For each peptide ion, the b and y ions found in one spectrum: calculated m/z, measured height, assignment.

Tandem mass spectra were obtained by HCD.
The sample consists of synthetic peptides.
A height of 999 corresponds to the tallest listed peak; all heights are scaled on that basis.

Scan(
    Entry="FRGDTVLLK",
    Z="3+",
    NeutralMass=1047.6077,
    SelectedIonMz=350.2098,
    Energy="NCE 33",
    peak_list=[(147.113, 773, "y1"), (187.144, 30, "y3^2"), (238.616, 32, "b4^2"), (260.197, 528, "y2"), (304.177, 93, "b2"), (361.198, 48, "b3"), (373.281, 355, "y3"), (472.349, 52, "y4"), (476.225, 999, "b4"), (577.273, 502, "b5"), (676.341, 58, "b6")]
)

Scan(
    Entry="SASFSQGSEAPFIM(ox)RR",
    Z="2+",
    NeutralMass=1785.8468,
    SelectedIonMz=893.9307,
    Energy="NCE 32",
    peak_list=[(159.076, 307, "b2"), (175.119, 999, "y1"), (246.108, 583, "b3"), (331.220, 176, "y2"), (393.177, 147, "b4"), (480.209, 218, "b5"), (561.790, 73, "y9^2"), (608.267, 127, "b6"), (654.330, 112, "y11^2"), (665.289, 115, "b7"), (697.846, 155, "y12^2"), (814.896, 100, "y14^2"), (835.461, 69, "y6"), (881.364, 123, "b9"), (906.498, 185, "y7"), (952.401, 256, "b10")]
)

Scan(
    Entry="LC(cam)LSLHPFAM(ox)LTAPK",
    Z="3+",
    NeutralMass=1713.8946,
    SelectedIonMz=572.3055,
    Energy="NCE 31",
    peak_list=[(147.113, 208, "y1"), (244.166, 575, "y2"), (274.122, 677, "b2"), (315.203, 120, "y3"), (362.694, 42, "b6^2"), (387.206, 60, "b3"), (474.238, 34, "b4"), (496.268, 350, "y9^2"), (564.797, 218, "y10^2"), (587.322, 41, "b5"), (593.791, 41, "b10^2"), (621.339, 65, "y11^2"), (650.333, 32, "b11^2"), (664.855, 410, "y12^2"), (676.370, 41, "y6"), (721.397, 999, "y13^2"), (724.381, 107, "b6"), (747.407, 95, "y7"), (801.413, 675, "y14^2"), (894.475, 63, "y8"), (991.528, 612, "y9"), (1128.587, 49, "y10")]
)

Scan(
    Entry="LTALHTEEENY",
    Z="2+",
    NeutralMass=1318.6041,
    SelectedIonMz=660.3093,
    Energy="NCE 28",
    peak_list=[(182.081, 999, "y1"), (215.139, 522, "b2"), (286.176, 50, "b3"), (296.124, 579, "y2"), (383.708, 24, "b7^2"), (399.260, 28, "b4"), (425.167, 40, "y3"), (448.230, 107, "b8^2"), (461.183, 6, "y7^2"), (512.751, 225, "b9^2"), (536.319, 364, "b5"), (554.209, 19, "y4"), (569.772, 170, "b10^2"), (637.367, 212, "b6"), (766.409, 295, "b7"), (784.300, 15, "y6"), (895.452, 524, "b8"), (921.358, 73, "y7"), (1024.495, 936, "b9"), (1034.443, 35, "y8"), (1105.480, 157, "y9"), (1138.537, 543, "b10"), (1206.527, 74, "y10")]
)

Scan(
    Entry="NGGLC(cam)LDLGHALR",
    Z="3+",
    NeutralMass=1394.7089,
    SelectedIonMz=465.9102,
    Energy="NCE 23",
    peak_list=[(172.072, 172, "b2"), (175.119, 70, "y1"), (229.093, 194, "b3"), (277.164, 54, "y5^2"), (288.203, 73, "y2"), (333.706, 139, "y6^2"), (359.240, 54, "y3"), (391.219, 243, "y7^2"), (447.761, 590, "y8^2"), (527.777, 999, "y9^2"), (553.320, 158, "y5"), (584.319, 179, "y10^2"), (612.830, 380, "y11^2"), (641.340, 320, "y12^2"), (666.405, 130, "y6"), (781.432, 115, "y7")]
)

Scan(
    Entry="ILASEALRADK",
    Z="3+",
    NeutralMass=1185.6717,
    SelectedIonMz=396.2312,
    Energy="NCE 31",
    peak_list=[(147.113, 367, "y1"), (227.175, 157, "b2"), (262.140, 39, "y2"), (333.177, 30, "y3"), (337.203, 70, "y6^2"), (401.725, 135, "y7^2"), (445.241, 790, "y8^2"), (480.759, 999, "y9^2"), (489.278, 102, "y4"), (537.301, 317, "y10^2"), (602.362, 175, "y5"), (673.399, 406, "y6"), (802.442, 302, "y7"), (889.474, 361, "y8"), (960.511, 88, "y9")]
)

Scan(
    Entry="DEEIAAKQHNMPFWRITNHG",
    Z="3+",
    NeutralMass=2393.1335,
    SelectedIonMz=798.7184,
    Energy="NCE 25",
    peak_list=[(213.098, 195, "y2"), (245.077, 455, "b2"), (327.141, 101, "y3"), (374.119, 856, "b3"), (487.203, 187, "b4"), (511.749, 134, "b9^2"), (558.241, 173, "b5"), (564.291, 296, "y9^2"), (568.770, 491, "b10^2"), (629.811, 82, "y10^2"), (634.290, 291, "b11^2"), (686.833, 132, "y11^2"), (697.374, 80, "y6"), (755.362, 188, "y12^2"), (819.391, 266, "y13^2"), (883.439, 307, "y14^2"), (883.453, 307, "y7"), (885.431, 86, "b8"), (918.957, 421, "y15^2"), (954.476, 999, "y16^2"), (1011.018, 387, "y17^2"), (1034.507, 133, "b17^2"), (1075.539, 225, "y18^2"), (1091.529, 372, "b18^2"), (1127.574, 354, "y9")]
)

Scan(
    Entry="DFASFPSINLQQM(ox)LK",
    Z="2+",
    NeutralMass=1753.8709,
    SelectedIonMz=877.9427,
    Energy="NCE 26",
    peak_list=[(147.113, 22, "y1"), (260.197, 17, "y2"), (263.103, 286, "b2"), (334.140, 213, "b3"), (407.232, 36, "y3"), (421.172, 168, "b4"), (445.742, 1, "y7^2"), (502.284, 5, "y8^2"), (535.291, 55, "y4"), (545.800, 3, "y9^2"), (568.240, 64, "b5"), (594.326, 502, "y10^2"), (663.349, 62, "y5"), (665.293, 7, "b6"), (667.860, 199, "y11^2"), (711.376, 11, "y12^2"), (746.895, 14, "y13^2"), (752.325, 2, "b7"), (776.433, 40, "y6"), (820.429, 2, "y14^2"), (865.409, 5, "b8"), (890.476, 139, "y7"), (979.452, 2, "b9"), (1003.560, 34, "y8"), (1090.593, 65, "y9"), (1092.536, 6, "b10"), (1187.645, 999, "y10"), (1220.595, 2, "b11"), (1334.714, 76, "y11"), (1348.653, 1, "b12"), (1421.746, 50, "y12"), (1492.783, 11, "y13"), (1608.773, 2, "b14")]
)

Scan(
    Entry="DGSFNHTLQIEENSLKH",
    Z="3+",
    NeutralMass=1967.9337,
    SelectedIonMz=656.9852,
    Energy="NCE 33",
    peak_list=[(156.077, 999, "y1"), (173.056, 191, "b2"), (242.648, 16, "y4^2"), (260.088, 106, "b3"), (284.172, 229, "y2"), (299.669, 49, "y5^2"), (329.633, 7, "b6^2"), (364.190, 47, "y6^2"), (380.156, 63, "b7^2"), (397.256, 67, "y3"), (407.156, 7, "b4"), (428.712, 63, "y7^2"), (436.698, 69, "b8^2"), (484.288, 101, "y4"), (485.254, 65, "y8^2"), (500.728, 193, "b9^2"), (549.283, 20, "y9^2"), (557.270, 35, "b10^2"), (598.331, 163, "y5"), (605.825, 9, "y10^2"), (621.791, 16, "b11^2"), (656.349, 11, "y11^2"), (658.258, 64, "b6"), (686.312, 22, "b12^2"), (724.878, 32, "y12^2"), (727.373, 228, "y6"), (759.306, 114, "b7"), (781.900, 33, "y13^2"), (786.850, 8, "b14^2"), (856.416, 293, "y7"), (872.390, 214, "b8"), (898.950, 22, "y15^2"), (927.461, 17, "y16^2"), (969.500, 118, "y8"), (1000.448, 277, "b9"), (1097.559, 28, "y9"), (1113.532, 41, "b10"), (1210.643, 10, "y10"), (1242.575, 13, "b11"), (1311.690, 10, "y11")]
)

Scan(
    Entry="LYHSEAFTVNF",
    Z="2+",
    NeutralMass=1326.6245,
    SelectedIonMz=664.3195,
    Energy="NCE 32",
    peak_list=[(166.086, 999, "y1"), (277.155, 73, "b2"), (280.129, 390, "y2"), (414.214, 215, "b3"), (480.245, 92, "y4"), (501.246, 87, "b4"), (630.288, 134, "b5"), (701.325, 392, "b6"), (848.394, 336, "b7"), (949.441, 230, "b8"), (1048.510, 147, "b9")]
)

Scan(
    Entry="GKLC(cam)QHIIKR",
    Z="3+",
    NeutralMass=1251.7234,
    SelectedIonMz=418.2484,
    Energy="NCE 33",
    peak_list=[(175.119, 999, "y1"), (186.124, 348, "b2"), (294.152, 68, "b5^2"), (299.208, 78, "b3"), (303.214, 256, "y2"), (333.724, 201, "y5^2"), (362.682, 89, "b6^2"), (416.298, 959, "y3"), (477.769, 816, "y7^2"), (529.382, 766, "y4"), (534.311, 872, "y8^2"), (666.441, 708, "y5"), (724.356, 174, "b6"), (794.500, 420, "y6"), (954.530, 86, "y7")]
)